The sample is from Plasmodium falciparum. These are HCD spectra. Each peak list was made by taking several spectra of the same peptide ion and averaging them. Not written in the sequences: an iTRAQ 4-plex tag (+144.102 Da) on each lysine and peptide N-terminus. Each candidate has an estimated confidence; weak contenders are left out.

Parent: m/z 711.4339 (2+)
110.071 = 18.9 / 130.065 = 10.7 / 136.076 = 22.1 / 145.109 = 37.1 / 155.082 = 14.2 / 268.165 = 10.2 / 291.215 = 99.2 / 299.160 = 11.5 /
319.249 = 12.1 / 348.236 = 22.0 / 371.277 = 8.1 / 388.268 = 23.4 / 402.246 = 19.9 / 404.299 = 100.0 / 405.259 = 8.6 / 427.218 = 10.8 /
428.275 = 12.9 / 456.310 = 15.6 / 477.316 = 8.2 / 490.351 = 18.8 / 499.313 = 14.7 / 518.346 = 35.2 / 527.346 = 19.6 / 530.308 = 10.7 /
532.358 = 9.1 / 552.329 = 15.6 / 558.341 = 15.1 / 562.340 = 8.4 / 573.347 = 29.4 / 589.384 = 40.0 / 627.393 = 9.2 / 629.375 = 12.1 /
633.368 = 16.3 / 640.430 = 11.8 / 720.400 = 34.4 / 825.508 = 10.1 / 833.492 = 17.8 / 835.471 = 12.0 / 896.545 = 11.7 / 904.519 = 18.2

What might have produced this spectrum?
LLFAISNDLK
Confidence: 99%

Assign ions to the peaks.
{"y2": 404.299, "y1": 291.215, "b4": 589.384, "intact tag": 145.109, "b3": 518.346, "y5": 720.400, "a3": 490.351, "y7": 904.519, "y6": 833.492, "y4": 633.368, "b2": 371.277}

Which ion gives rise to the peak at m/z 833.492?
The identity of the m/z 833.492 peak is y6: the last 6 residues (ISNDLK), charge 1+.